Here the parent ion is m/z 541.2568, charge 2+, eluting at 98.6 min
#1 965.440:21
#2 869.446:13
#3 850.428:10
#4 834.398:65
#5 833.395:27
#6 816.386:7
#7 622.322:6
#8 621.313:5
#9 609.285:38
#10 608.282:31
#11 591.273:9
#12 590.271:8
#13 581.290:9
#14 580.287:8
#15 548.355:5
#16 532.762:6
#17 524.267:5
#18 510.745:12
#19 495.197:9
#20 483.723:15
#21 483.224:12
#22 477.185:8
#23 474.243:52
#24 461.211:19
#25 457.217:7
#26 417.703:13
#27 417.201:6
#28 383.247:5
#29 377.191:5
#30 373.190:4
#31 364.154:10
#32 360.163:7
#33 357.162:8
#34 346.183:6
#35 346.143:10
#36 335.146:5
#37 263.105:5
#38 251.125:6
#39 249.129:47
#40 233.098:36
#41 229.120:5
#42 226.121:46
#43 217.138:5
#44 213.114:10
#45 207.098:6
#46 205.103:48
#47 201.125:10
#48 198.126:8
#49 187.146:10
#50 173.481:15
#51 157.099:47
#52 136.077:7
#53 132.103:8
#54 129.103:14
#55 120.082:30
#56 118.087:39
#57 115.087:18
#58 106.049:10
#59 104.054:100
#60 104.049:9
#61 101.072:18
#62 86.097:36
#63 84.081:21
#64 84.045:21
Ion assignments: 118.087 [y1+], 249.129 [y2+], 377.191 [y3+], 474.243 [y4+], 621.313 [y5+], 233.098 [b2+], 346.183 [b3+], 461.211 [b4+], 608.282 [b5+], 833.395 [b7+], 360.163 [y3-NH3+], 457.217 [y4-NH3+], 590.271 [b5-H2O+], 205.103 [a2+], 580.287 [a5+], 198.126 [PQ-CO internal], 201.125 [ID-CO internal], 226.121 [PQ internal], 229.120 [ID internal], 263.105 [DF internal], 357.162 [PQM internal], 373.190 [FPQ internal], 84.045 [Q-NH3 immonium], 86.097 [L/I immonium], 101.072 [Q immonium], 104.054 [M immonium], 120.082 [F immonium]
ID: TMIDFPQMV
Match confidence: very strong
Runners-up: none close
Modifications: none
Chemical formula: C48H76N10O14S2
Calculated monoisotopic mass: 1080.4984 Da
Intensity explained: 57%
Bonds covered: 7 of 8
Source protein: Serine/threonine-protein kinase RIO2 (RIOK2, Q9BVS4)
Residues: 243-251
Neutral mass: 1080.499 Da

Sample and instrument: Organism: Homo sapiens. Conditions of this sample: run type: fraction series; strain: SK-N-MC expressing HLA-A*02:01; material: cells; health: Ewing sarcoma; treatment: interferon gamma; dose: 100 IU/mL; time: 24 h; extract: HLA class I peptides (bb7.2 immunoprecipitation); fraction: 10. There was no protease digestion in this experiment. MS2 spectra: HCD, acquired on Orbitrap Fusion.